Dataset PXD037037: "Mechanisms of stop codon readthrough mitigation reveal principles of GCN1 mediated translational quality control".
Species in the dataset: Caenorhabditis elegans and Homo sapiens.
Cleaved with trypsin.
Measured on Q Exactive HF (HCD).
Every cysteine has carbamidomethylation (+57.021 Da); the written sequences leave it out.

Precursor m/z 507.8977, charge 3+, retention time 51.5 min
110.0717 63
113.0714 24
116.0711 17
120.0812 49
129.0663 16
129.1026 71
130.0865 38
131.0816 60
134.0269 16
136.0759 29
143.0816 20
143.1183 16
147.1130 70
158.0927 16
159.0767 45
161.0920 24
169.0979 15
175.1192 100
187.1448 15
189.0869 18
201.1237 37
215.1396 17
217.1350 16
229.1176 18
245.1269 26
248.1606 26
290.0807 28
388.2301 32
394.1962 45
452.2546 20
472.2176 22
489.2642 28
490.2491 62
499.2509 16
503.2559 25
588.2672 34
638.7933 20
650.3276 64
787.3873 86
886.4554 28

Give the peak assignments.
175.1192: y1 +R, 388.2301: y3 +NV, 503.2559: y4 +D, 650.3276: y5 +F, 787.3873: y6 +H, 394.1962: y6(2+), 886.4554: y7 +V, 588.2672: y9(2+) +CQ[Deamidated], 638.7933: y10(2+) +T, 159.0767: b2 +AS, 158.0927: y1-NH3, 499.2509: y8-H2O(2+), 131.0816: a2, 161.0920: ST-CO internal, 189.0869: ST internal, 201.1237: Q[Deamidated]V-CO internal, 229.1176: Q[Deamidated]V internal, 290.0807: CQ[Deamidated] internal, 110.0717: imm. H, 120.0812: imm. F

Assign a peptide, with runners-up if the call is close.
ASSTCQ[Deamidated]VHFDNVR, firm